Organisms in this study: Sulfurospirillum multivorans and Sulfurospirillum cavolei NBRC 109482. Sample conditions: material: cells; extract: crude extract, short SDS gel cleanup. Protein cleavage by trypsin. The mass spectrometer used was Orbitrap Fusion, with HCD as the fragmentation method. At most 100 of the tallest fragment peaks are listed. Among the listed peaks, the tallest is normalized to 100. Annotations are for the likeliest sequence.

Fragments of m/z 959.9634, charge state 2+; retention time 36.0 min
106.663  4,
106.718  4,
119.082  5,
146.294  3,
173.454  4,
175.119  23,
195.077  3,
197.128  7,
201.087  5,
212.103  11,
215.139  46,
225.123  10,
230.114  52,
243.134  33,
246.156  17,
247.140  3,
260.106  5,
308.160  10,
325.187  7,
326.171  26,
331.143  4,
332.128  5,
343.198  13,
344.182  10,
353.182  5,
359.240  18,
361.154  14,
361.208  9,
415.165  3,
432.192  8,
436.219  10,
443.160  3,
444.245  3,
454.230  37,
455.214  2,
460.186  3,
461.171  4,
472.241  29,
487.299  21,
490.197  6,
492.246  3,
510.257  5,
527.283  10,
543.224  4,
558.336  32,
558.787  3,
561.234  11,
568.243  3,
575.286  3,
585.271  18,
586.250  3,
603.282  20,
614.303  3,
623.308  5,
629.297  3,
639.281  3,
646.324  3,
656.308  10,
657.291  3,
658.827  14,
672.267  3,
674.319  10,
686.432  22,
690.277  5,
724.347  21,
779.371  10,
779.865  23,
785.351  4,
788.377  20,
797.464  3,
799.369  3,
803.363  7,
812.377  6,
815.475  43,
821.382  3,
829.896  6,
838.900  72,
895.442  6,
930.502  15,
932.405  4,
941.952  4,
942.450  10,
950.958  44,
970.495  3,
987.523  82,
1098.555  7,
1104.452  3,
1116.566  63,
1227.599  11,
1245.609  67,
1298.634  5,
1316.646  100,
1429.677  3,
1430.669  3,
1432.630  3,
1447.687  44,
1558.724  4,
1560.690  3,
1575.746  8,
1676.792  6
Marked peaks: 175.119 y(1) +R; 246.156 y(2) +A; 359.240 y(3) +L; 487.299 y(4) +Q; 558.336 y(5) +A; 686.432 y(6) +K; 815.475 y(7) +E; 930.502 y(8) +D; 987.523 y(9) +G; 1116.566 y(10) +E; 558.787 y(10)²⁺; 1245.609 y(11) +E; 623.308 y(11)²⁺; 1316.646 y(12) +A; 658.827 y(12)²⁺; 1447.687 y(13) +M; 724.347 y(13)²⁺; 1575.746 y(14) +Q; 788.377 y(14)²⁺; 1676.792 y(15) +T; 838.900 y(15)²⁺; 895.442 y(16)²⁺ +I; 243.134 b(2) +EI; 344.182 b(3) +T; 472.241 b(4) +Q; 603.282 b(5) +M; 674.319 b(6) +A; 803.363 b(7) +E; 932.405 b(8) +E; 1104.452 b(10) +GD; 1432.630 b(13) +EKA; 1560.690 b(14) +Q; 797.464 y(7)-H2O; 970.495 y(9)-NH3; 1098.555 y(10)-H2O; 1227.599 y(11)-H2O; 614.303 y(11)-H2O²⁺; 1298.634 y(12)-H2O; 1429.677 y(13)-H2O; 1430.669 y(13)-NH3; 1558.724 y(14)-NH3; 779.371 y(14)-H2O²⁺; 779.865 y(14)-NH3²⁺; 829.896 y(15)-H2O²⁺; 225.123 b(2)-H2O; 326.171 b(3)-H2O; 454.230 b(4)-H2O; 455.214 b(4)-NH3; 585.271 b(5)-H2O; 586.250 b(5)-NH3; 656.308 b(6)-H2O; 657.291 b(6)-NH3; 785.351 b(7)-H2O; 215.139 a(2); 444.245 a(4); 575.286 a(5); 646.324 a(6); 950.958 p-H2O²⁺; 201.087 int. AE; 212.103 int. TQ-H2O; 230.114 int. TQ; 260.106 int. QM; 325.187 int. ITQ-H2O; 331.143 int. QMA; 332.128 int. MAE; 343.198 int. ITQ; 361.154 int. TQM; 432.192 int. TQMA; 460.186 int. QMAE; 461.171 int. MAEE
Best candidate: EITQMAEEGDEKAQLAR, high, 99%
Molecular formula: C78H131N23O31S
Monoisotopic mass: 1917.9102 Da
Bonds covered: 16 of 16
Protein's organism: Sulfurospirillum multivorans
Measured neutral mass: 1917.912 Da